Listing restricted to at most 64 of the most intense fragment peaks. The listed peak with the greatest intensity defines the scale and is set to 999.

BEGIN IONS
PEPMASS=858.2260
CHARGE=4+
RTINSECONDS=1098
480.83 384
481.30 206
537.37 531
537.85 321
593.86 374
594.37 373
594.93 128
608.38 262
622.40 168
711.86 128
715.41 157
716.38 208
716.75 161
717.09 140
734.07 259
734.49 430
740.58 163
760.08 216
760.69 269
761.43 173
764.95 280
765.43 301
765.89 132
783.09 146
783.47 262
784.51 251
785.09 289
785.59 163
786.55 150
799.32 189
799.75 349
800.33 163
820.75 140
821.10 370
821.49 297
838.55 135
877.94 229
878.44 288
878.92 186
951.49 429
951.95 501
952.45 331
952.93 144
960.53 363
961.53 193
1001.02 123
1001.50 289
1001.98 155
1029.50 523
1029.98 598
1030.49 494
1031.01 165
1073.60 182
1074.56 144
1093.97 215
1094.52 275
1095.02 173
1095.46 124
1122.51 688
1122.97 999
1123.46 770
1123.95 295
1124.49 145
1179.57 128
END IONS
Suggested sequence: [TMT6plex]-AFTLGLAGLLGEGVFNFGELLMHPVLESLR
Probability correct: 90%
Error: +0.5 ppm | Matched intensity: 24% | Cleavages seen: 10 of 29 | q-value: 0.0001 | Protein match: 26S proteasome non-ATPase regulatory subunit 13 (PSMD13, Q9UNM6) | Order not shown by the fragments: A1-G8, F17-P24, V25-R30
Fragment matches: y6 716.38; y14²⁺ 821.10; y15²⁺ 877.94; y16²⁺ 951.95; y17²⁺ 1001.02; y18²⁺ 1029.98; y19²⁺ 1093.97; y20²⁺ 1122.97; b8 960.53; b9 1073.60; b15²⁺ 838.55; b8 iso1 961.53; b9 iso1 1074.56

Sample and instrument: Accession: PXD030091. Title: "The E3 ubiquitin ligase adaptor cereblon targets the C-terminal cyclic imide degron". Species listed for the study: Homo sapiens and Bos taurus. Conditions of this sample: strain: HEK293T; material: cells. Digestion was done with trypsin. Peptides were fragmented with CID and the spectra were recorded on Orbitrap Fusion Lumos. Low-resolution MS/MS; allow 0.5 m/z on fragment masses.